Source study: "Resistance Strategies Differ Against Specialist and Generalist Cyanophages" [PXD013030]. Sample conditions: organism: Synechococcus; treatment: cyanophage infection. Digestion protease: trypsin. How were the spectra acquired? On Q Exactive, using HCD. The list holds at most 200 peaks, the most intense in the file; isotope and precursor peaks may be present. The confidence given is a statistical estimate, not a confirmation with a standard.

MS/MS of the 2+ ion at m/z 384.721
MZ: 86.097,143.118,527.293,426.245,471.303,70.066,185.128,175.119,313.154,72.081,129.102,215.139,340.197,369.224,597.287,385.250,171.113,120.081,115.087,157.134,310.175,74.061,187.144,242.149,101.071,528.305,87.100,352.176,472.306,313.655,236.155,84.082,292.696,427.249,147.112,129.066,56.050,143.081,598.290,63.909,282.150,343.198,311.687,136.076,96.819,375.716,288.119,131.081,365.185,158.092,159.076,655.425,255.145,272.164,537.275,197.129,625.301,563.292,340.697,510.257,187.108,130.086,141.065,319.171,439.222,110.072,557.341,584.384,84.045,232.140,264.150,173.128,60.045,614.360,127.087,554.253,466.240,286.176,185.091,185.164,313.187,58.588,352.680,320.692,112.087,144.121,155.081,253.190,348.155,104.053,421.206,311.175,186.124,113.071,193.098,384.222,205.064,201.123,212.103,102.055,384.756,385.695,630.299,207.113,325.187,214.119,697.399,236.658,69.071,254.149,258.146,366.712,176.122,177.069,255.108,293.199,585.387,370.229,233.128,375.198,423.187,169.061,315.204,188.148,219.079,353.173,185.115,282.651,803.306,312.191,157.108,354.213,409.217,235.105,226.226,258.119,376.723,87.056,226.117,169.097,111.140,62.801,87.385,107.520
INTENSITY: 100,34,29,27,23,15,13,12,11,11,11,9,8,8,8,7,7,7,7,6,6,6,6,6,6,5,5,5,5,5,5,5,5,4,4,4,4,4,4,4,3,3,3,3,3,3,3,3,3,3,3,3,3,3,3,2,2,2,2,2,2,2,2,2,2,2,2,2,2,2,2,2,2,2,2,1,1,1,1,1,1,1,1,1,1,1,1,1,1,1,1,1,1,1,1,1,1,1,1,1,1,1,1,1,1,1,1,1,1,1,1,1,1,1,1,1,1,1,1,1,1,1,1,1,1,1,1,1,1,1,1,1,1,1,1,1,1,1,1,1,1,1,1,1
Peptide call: AGLTGPPR (confidence 0.95)
Modified residues: none
Molecular formula: C33H57N11O10
Calculated monoisotopic mass: 767.4290 Da
Backbone bonds with an ion: 6 of 7
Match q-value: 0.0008
Precursor neutral mass: 767.427 Da
Annotated peaks: 86.10 [immonium L/I], 143.12 [internal GL-CO], 527.29 [y5], 426.25 [y4], 70.07 [immonium P], 175.12 [y1], 215.14 [internal LT], 340.20 [y7-H2O++], 369.22 [y3], 171.11 [internal GL], 74.06 [immonium T], 187.14 [internal LT-CO], 242.15 [b3], 101.07 [a2], 87.10 [immonium L/I 13C], 427.25 [y4 13C], 129.07 [b2], 343.20 [b4], 311.69 [y6-H2O++], 375.72 [precursor-H2O++], 131.08 [internal TG-CO], 158.09 [y1-NH3], 159.08 [internal TG], 255.15 [y2-NH3], 197.13 [internal LT-H2O], 340.70 [y7-H2O++ 13C], 141.07 [internal TG-H2O], 264.15 [y5++], 127.09 [internal GP-CO], 320.69 [y6++], 112.09 [immonium R-NH3], 144.12 [internal GL-CO 13C], 155.08 [internal GP], 325.19 [b4-H2O], 697.40 [y7], 176.12 [y1 13C], 370.23 [y3 13C], 315.20 [a4], 188.15 [internal LT-CO 13C], 312.19 [y6-H2O++ 13C], 157.11 [y1-H2O], 409.22 [y4-NH3]